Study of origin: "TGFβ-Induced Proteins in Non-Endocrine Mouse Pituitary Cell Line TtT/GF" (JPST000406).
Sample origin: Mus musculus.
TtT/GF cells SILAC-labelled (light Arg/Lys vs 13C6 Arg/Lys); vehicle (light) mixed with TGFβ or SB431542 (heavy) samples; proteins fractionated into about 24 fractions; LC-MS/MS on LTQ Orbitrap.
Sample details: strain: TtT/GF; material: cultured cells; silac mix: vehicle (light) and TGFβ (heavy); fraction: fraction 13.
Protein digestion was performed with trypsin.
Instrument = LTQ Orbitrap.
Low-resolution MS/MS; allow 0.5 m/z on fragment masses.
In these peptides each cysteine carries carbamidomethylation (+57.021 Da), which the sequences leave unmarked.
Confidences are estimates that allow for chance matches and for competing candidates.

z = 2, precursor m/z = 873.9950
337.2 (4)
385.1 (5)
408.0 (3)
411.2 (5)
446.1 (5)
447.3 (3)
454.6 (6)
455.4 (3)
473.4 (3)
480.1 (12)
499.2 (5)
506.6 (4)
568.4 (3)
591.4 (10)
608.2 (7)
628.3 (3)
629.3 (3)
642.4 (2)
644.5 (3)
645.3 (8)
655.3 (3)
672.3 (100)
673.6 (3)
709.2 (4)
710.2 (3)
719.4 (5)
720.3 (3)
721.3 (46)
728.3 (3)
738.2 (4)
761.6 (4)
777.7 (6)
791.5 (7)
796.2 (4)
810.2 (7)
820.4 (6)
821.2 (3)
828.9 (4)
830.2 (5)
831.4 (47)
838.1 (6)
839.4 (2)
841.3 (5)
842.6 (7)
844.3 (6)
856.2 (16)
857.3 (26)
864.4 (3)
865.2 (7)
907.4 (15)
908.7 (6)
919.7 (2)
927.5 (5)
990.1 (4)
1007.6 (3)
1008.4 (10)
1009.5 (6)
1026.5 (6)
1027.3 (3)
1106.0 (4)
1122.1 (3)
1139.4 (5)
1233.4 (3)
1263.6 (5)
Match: LASIVEQVSVLQNQGR[Label:13C(6)] [99%]
Elemental formula: C68[13C]6H129N23O25
Calculated mass: 1745.9731 Da
Precursor mass error: +1.3 ppm
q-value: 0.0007
Protein: Delta-1-pyrroline-5-carboxylate synthase (Aldh18a1, Q9Z110)
Residues: 95-110
Protein's organism: Mus musculus
Precursor neutral mass: 1745.975 Da
Peak identities:
- 385.1: b4
- 480.1: y4
- 608.2: y5
- 721.3: y6
- 820.4: y7
- 907.4: y8
- 927.5: b9
- 1008.4: b10-H2O
- 1026.5: b10
- 1263.6: y11